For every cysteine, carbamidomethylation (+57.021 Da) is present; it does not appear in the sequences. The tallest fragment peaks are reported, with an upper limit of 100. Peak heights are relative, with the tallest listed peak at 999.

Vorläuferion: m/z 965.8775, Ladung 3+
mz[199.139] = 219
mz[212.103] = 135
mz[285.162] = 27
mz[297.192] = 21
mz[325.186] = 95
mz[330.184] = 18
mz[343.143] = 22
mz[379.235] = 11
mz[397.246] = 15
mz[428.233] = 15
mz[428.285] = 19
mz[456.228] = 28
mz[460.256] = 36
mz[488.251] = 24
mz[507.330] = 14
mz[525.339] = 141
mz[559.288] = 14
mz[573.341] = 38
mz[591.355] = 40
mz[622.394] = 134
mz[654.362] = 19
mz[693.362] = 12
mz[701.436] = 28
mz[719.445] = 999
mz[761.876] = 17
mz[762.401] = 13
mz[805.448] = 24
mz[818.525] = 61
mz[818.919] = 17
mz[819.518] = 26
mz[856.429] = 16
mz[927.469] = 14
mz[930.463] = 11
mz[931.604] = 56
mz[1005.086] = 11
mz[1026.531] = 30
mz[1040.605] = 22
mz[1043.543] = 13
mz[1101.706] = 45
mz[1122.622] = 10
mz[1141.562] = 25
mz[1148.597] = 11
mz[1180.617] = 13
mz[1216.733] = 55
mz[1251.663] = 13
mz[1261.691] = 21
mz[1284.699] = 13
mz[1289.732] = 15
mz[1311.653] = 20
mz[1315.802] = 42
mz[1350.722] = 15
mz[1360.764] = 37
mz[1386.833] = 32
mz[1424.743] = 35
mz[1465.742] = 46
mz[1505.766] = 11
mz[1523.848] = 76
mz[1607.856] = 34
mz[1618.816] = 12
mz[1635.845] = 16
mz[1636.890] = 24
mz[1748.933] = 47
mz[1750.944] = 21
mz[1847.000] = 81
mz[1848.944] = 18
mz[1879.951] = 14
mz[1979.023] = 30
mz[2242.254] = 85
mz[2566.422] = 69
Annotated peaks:
  428.285 y4
  525.339 y5
  622.394 y6
  719.445 y7
  818.525 y8
  931.604 y9
  1101.706 y11
  1216.733 y12
  1315.802 y13
  1386.833 y14
  2242.254 y22
  2566.422 y25
  330.184 b3
  654.362 b6
  212.103 PN internal
  325.186 PNI internal
  343.143 MPN internal
  379.235 PPAL internal
  456.228 MPNI internal
  460.256 PPPPA internal
  488.251 PNIY internal
  559.288 PNIYA internal
  573.341 PPPPAL internal
Top candidate: VVMPNIYASNGLIHAVDGILVPPPPALK (90%)
Chemical formula: C135H219N33O35S | Theoretical neutral mass: 2894.6092 Da | Mass error: +0.5 ppm | Intensity explained: 63% | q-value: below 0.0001 | Organism: Sordaria macrospora | Precursor neutral mass: 2894.611 Da | Order not fixed by the main ion series: V1-M3, P4-I6, Y7-H14, G18-I19, P25-K28

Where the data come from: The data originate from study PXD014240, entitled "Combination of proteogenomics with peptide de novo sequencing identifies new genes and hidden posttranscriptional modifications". Sample organism: Sordaria macrospora. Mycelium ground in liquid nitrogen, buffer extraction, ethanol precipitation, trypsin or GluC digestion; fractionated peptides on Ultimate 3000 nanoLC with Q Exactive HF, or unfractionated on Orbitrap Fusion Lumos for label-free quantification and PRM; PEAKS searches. Experimental condition: strain: R19027 (wild type); genotype: wild type; genome: PRJNA391581; material: mycelium; time: 7 days; medium: BMM liquid medium; method: trypsin digestion, pH 8. Digest: trypsin.